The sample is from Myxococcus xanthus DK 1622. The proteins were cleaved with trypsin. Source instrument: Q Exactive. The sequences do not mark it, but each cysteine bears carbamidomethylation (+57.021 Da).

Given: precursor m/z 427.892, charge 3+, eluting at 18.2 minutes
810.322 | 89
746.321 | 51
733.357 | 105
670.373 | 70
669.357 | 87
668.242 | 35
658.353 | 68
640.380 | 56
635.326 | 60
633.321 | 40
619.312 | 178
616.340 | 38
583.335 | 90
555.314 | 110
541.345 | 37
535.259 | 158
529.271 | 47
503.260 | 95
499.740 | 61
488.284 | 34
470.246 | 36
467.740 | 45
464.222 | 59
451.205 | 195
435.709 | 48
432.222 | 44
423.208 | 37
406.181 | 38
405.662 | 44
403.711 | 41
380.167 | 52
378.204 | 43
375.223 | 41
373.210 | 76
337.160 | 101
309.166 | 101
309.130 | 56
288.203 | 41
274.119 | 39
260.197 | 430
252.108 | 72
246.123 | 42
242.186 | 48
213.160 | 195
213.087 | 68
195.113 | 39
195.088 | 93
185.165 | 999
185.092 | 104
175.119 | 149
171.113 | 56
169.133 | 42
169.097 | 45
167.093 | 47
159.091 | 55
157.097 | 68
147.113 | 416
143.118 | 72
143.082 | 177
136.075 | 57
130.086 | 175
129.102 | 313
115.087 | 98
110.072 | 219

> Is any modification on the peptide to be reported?
Yes (oxidation on M9).

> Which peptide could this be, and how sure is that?
1. LVAAGHNPM[Oxidation]DIK (secure, 99%)

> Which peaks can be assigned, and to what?
imm. H	110.072
internal AA-CO	115.087
y1-H2O	129.102
y1-NH3	130.086
internal AA	143.082
internal VA-CO	143.118
y1	147.113
internal GH-CO	167.093
internal VA	171.113
a2	185.165
internal GH	195.088
b2	213.160
y2-H2O	242.186
internal HN	252.108
y2	260.197
internal GHN	309.130
internal AAGH	337.160
y3	375.223
internal AGHN	380.167
y7-CH4SO^2	403.711
internal GHNP	406.181
y8-CH4SO^2	432.222
y7^2	435.709
y8^2	464.222
y9-CH4SO^2	467.740
y9^2	499.740
y10-CH4SO^2	503.260
y10^2	535.259
y5-CH4SO	555.314
y5	619.312
y6-CH4SO	669.357
y6	733.357

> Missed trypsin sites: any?
None.

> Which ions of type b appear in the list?
b2.

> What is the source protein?
Chaperonin GroEL 2 (groEL2, Q1D2S1), residues 105 to 116.

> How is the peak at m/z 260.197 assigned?
The ion observed at m/z 260.197 is y2. It represents the last 2 residues (IK), charge 1+.